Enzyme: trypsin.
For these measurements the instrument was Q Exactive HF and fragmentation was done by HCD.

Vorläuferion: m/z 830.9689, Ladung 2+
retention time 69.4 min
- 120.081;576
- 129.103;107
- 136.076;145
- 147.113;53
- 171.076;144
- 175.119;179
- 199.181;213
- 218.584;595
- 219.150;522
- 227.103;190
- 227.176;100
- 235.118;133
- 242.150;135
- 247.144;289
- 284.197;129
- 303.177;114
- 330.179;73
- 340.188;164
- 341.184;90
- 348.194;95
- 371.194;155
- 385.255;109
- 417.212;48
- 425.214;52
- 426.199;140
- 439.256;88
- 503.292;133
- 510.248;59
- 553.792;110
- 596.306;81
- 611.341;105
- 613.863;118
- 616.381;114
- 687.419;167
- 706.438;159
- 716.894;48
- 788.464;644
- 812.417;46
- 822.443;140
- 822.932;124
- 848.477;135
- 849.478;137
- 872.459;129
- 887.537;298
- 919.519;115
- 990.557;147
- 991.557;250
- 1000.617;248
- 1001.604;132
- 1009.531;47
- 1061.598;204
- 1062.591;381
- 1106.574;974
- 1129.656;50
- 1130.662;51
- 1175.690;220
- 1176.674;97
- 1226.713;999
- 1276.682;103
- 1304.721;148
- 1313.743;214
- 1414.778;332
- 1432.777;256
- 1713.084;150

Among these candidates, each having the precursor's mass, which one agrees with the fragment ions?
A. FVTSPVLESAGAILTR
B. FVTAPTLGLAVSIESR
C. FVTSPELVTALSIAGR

Option C: FVTSPELVTALSIAGR. The b and y ion matches total 9 for A, 5 for B and 15 for C.

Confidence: 99%
Annotation: immonium F = 120.081, y1 = 175.119, a2 = 219.150, internal PE = 227.103, internal IAG = 242.150, b2 = 247.144, y3 = 303.177, b3-H2O = 330.179, internal PEL = 340.188, b3 = 348.194, b4-H2O = 417.212, internal PELV = 439.256, y5 = 503.292, internal PELVTA = 611.341, y12²⁺ = 613.863, y6 = 616.381, y7 = 687.419, y8 = 788.464, precursor-NH3²⁺ = 822.443, y9 = 887.537, y10 = 1000.617, y11 = 1129.656, y11+i = 1130.662, y12 = 1226.713, y13 = 1313.743, y14 = 1414.778